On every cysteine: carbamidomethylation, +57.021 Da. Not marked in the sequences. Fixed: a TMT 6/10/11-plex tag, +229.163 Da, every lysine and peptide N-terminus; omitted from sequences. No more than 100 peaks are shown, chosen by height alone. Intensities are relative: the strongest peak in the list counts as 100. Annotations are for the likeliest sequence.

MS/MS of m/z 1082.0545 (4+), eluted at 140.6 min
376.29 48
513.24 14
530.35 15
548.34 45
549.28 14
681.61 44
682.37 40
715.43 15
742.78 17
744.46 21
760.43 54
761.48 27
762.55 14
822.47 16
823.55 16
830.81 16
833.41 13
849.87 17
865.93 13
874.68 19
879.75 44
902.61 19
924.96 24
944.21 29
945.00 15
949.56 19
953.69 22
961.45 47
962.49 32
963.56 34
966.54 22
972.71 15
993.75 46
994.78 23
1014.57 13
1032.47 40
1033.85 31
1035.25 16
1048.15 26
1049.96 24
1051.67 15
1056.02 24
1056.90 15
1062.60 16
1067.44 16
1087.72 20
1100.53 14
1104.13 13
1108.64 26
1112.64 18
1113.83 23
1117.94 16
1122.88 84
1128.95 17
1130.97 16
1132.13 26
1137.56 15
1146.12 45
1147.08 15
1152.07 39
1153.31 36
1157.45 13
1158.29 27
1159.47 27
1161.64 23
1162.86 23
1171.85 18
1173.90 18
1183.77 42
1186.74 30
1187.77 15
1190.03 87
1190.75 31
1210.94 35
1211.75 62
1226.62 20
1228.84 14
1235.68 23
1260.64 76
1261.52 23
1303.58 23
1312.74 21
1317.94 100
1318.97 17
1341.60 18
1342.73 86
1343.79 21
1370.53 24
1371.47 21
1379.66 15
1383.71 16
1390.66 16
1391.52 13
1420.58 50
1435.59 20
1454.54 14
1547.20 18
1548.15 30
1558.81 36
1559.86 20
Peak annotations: 376.29 y1; 548.34 y3; 760.43 y5; 961.45 y7; 1211.75 y9; 822.47 y13++; 953.69 y15++; 1146.12 y27+++; 833.41 b6; 681.61 b9++; 879.75 b13++; 944.21 b14++; 993.75 b15++; 1117.94 b17++; 1210.94 b19++; 1341.60 b21++; 1370.53 b22++; 530.35 y3-H2O; 744.46 y11++ or b5-H2O; 549.28 y3 13C; 761.48 y5 13C; 962.49 y7 13C
Sequences that fit:
#1 FENAAAGNKPEAVEVTFADFDGVLYHISNPN(deam)GDK: firm
PTMs: deamidation on N31 | Molecular formula: C186[13C]12H297N44[15N]3O61 | Mass error: -0.2 ppm | Explained intensity: 26% | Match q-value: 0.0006 | Precursor neutral mass: 4324.189 Da | Residues the ladder does not order: F1-A6, N8-K9, P10-V13, T16-F17, A18-D19, F20-D21, V23-Y25, H26-I27, S28-N29, P30-N31, G32-D33

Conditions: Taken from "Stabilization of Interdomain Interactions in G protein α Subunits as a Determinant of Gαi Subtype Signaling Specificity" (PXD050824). The sample under study is from Homo sapiens. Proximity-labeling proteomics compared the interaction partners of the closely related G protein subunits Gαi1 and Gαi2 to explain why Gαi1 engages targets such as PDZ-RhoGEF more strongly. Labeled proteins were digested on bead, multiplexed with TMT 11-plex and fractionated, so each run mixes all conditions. The digesting enzyme was trypsin. Run on Orbitrap Fusion, fragmented with CID. Expect fragment mass errors of up to 0.5 m/z.